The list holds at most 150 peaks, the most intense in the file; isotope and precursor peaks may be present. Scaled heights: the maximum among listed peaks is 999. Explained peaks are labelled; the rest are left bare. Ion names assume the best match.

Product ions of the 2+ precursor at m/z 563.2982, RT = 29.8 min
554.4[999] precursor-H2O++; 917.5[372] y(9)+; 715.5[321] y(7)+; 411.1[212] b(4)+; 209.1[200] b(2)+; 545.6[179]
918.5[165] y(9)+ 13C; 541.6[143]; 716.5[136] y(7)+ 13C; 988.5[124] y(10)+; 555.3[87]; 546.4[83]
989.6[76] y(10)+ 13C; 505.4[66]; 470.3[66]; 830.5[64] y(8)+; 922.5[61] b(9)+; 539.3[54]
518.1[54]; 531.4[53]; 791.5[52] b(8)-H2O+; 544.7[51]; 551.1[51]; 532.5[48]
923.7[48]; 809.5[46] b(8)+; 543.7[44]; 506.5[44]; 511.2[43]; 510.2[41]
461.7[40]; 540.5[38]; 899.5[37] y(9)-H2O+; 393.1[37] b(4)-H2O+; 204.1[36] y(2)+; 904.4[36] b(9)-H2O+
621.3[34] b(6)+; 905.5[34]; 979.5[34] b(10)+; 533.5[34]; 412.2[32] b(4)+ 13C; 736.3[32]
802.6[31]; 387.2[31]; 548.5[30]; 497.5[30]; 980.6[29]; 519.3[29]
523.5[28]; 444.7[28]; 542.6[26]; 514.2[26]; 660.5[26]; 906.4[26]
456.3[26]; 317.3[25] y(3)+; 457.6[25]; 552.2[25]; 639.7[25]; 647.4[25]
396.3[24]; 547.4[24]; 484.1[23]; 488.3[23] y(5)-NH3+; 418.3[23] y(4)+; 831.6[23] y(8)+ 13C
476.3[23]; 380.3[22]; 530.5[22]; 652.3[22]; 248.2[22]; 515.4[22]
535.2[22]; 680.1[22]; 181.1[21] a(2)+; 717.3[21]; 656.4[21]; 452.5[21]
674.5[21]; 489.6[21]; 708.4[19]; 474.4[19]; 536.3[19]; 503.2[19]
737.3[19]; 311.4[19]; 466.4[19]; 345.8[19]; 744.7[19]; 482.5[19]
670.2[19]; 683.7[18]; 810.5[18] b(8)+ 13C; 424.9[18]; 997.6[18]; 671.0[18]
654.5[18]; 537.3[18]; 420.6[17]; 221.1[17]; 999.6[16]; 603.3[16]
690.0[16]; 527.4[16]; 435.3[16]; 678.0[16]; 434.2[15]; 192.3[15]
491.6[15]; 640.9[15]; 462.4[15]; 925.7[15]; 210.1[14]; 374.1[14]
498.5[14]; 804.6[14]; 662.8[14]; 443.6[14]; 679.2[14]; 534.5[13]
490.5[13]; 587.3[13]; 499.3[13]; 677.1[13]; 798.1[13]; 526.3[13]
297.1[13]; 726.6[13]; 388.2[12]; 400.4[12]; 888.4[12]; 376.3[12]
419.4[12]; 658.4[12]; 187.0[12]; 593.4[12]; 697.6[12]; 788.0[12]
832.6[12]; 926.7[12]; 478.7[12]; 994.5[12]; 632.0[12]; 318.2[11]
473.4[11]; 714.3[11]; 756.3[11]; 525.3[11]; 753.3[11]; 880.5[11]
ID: HASDPISTIGK (0.99)
Theoretical neutral mass: 1124.5826 Da; Bond coverage: 9 of 10; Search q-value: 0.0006; Residues whose order the peaks leave open: P5-I6

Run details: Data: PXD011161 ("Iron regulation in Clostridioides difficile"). The sample was obtained from Clostridioides difficile 050-P50-2011. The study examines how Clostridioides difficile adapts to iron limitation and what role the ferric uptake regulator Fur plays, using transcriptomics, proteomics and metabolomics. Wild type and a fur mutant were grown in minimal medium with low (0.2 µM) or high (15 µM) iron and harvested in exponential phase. Sample conditions: material: cells (cytoplasmic proteome); genotype: wild type; treatment: low iron; dose: 0.2 µM iron; time: exponential growth phase; medium: Clostridium difficile minimal medium (CDMM). Enzyme used for proteolysis: trypsin. The spectra come from LTQ Orbitrap Elite, and fragmentation was by CID. The fragment scans are low resolution (about ±0.5 m/z).